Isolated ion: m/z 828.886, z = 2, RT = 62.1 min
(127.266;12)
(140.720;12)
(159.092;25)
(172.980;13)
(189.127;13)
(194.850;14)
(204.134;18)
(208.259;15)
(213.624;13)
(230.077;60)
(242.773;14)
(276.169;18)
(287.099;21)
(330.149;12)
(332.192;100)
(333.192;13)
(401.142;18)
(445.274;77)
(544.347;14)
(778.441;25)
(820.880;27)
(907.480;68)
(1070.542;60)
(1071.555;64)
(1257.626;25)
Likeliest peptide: NDGNWYESFVIGAGK
ID confidence: almost certain, 99%
Calculated monoisotopic mass: 1655.7580 Da
Share of listed intensity explained: 65%
Taxon: Clostridioides difficile
Observed mass: 1655.757 Da
Peak annotations:
159.09 → imm(W)
204.13 → y2
230.08 → b2
287.10 → b3
332.19 → y4
401.14 → b4
445.27 → y5
544.35 → y6
778.44 → y8
907.48 → y9
1070.54 → y10

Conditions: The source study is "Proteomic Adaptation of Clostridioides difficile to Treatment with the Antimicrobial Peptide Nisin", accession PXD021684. The sample was prepared from Clostridioides difficile 630. Conditions of this sample: strain: 630Δerm; genotype: wild type; material: cells; medium: brain heart infusion; treatment: none (control, before nisin); time: 0 min; extract: membrane fraction; method: Q Exactive, top10 DDA. Digestion was done with trypsin. The peptide ions were fragmented by HCD.